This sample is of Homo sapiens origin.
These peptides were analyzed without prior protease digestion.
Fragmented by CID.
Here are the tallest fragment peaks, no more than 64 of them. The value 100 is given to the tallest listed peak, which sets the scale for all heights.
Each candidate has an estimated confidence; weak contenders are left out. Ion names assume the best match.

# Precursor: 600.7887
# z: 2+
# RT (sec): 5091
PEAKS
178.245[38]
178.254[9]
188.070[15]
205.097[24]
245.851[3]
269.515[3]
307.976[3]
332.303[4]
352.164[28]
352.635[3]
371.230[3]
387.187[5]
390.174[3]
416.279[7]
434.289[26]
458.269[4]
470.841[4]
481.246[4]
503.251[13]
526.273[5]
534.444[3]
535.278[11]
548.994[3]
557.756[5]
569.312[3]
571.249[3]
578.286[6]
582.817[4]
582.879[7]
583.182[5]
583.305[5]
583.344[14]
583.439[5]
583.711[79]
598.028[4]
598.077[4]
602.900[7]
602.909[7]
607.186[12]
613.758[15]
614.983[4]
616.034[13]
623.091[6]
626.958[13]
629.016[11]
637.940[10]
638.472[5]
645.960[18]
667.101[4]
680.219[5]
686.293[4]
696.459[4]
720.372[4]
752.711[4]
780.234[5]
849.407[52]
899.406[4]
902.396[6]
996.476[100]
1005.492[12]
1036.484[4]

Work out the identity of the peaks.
{"205.097": "y1 +W", "352.164": "y2 +F", "899.406": "y6", "458.269": "b4", "720.372": "b6 +DF", "849.407": "b7 +E", "996.476": "b8 +F"}

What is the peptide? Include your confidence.
1) TSIRDFEFW: 99%

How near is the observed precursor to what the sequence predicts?
Error +1.4 ppm vs. calculated m/z 600.7878.